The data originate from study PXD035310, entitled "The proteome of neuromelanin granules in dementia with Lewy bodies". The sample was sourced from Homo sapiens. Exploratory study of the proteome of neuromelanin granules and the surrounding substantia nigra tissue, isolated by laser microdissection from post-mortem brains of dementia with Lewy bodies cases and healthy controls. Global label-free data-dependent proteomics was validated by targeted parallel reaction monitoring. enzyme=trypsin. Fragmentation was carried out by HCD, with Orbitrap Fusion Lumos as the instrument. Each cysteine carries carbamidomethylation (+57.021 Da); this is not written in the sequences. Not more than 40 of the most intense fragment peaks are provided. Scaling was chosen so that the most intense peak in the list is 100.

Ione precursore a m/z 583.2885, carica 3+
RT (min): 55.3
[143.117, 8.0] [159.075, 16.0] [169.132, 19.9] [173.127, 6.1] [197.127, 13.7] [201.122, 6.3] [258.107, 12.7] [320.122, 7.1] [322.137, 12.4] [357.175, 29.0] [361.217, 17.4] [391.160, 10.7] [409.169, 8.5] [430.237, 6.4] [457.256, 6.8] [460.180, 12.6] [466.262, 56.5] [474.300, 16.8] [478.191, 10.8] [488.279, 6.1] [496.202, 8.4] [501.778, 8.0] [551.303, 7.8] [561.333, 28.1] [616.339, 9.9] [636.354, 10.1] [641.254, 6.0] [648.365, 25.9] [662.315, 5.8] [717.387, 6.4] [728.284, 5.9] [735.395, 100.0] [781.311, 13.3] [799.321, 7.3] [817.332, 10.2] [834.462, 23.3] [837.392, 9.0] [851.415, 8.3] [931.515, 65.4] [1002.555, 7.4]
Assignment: SAYSSYSAPVSSSLSVR (confidence 0.99)
Mods: none
Formula: C75H118N20O28
Intensity explained: 78%
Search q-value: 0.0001
Protein match: Neurofilament light polypeptide (NEFL, P07196)
Taxon: Homo sapiens
Neutral mass: 1746.844 Da
Stretches of unproven order: S1-A2, Y6-S7, S15-R17
Peak assignments:
m/z 735.395: y7
m/z 931.515: y9
m/z 466.262: y9²⁺
m/z 561.333: y5
m/z 648.365: y6
m/z 834.462: y8
m/z 169.132: int PV-CO
m/z 361.217: y3
m/z 474.300: y4
m/z 159.075: b2
m/z 197.127: int PV
m/z 322.137: b3
m/z 478.191: b5-H2O
m/z 391.160: b4-H2O
m/z 817.332: b8
m/z 409.169: b4
m/z 496.202: b5
m/z 501.778: y10²⁺
m/z 1002.555: y10
m/z 799.321: b8-H2O
m/z 457.256: y9-H2O²⁺
m/z 717.387: y7-H2O
m/z 201.122: int SL
m/z 173.127: int SL-CO
m/z 641.254: b6-H2O
m/z 728.284: b7-H2O